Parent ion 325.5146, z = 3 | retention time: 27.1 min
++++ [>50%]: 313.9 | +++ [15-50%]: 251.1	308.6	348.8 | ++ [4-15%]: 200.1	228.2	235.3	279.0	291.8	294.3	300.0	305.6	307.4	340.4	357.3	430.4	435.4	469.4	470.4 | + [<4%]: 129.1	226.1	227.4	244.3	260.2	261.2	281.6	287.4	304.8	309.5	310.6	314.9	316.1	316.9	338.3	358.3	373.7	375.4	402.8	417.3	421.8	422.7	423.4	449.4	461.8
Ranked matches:
1. DYNLPKPK, 99%
PTMs: none; Elemental formula: C45H71N11O13; Intensity explained: 37%; Order not fixed by the main ion series: P5-K6, P7-K8
Peak assignments:
235.3: y4^2+
244.3: y2
251.1: a2
279.0: b2
291.8: y5^2+
348.8: y6^2+
357.3: b6-H2O^2+
430.4: y7^2+
469.4: y4

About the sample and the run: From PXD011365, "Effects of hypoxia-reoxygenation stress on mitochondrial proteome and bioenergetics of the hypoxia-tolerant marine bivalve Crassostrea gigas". The sample is from Magallana gigas. Recorded for this sample: material: gill mitochondria. The peptides result from digestion with trypsin. Fragmentation | CID. Fragment masses are of low resolution, good to about 0.5 m/z.